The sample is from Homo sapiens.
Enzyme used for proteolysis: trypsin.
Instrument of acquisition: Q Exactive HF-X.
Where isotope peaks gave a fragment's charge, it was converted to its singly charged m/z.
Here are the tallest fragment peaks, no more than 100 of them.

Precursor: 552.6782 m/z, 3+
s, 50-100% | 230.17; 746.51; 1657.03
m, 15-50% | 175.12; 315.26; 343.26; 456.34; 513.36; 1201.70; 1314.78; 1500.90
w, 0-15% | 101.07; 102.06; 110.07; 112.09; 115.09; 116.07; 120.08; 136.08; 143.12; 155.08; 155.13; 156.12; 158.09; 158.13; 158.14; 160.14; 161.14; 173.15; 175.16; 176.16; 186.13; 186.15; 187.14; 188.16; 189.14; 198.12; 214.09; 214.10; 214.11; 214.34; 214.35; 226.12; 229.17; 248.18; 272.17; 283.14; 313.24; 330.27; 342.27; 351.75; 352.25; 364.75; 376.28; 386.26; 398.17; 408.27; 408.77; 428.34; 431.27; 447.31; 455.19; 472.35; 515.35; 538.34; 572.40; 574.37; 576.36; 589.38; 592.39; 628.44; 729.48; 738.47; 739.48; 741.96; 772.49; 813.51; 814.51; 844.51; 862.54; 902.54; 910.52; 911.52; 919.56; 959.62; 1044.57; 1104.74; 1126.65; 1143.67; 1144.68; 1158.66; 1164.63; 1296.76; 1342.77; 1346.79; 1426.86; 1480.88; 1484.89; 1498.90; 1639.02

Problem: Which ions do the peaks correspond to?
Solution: 101.07 is imm Q, 112.09 is imm R-NH3, 158.09 is y(1)-NH3, 175.12 is y(1), 230.17 is cleaved tag, 283.14 is internal GPQ, 315.26 is a(1), 343.26 is b(1), 364.75 is y(4)-H2O++, 398.17 is internal PQGN[+0.9840], 428.34 is a(2), 431.27 is y(5)++, 456.34 is b(2), 513.36 is b(3), 515.35 is y(2)-NH3, 572.40 is internal TIK[+229.1629], 628.44 is y(3)-NH3, 729.48 is y(4)-NH3, 738.47 is b(5), 746.51 is y(4), 844.51 is y(5)-NH3, 910.52 is b(7), 1126.65 is y(8)-NH3, 1143.67 is y(8), 1296.76 is y(10)-NH3

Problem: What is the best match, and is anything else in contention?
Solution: [+229.1629]-ILGPQGN[+0.9840]TIK[+229.1629]R (almost certain)

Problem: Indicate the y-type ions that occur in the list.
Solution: y1, y4, y5 and y8.

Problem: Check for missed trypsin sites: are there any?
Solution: The sequence shows 1: after K10.

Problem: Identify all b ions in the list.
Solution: b1, b2, b3, b5 and b7.

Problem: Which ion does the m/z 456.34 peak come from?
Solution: The peak at m/z 456.34 belongs to b(2), i.e. the first 2 residues (IL), charge 1+.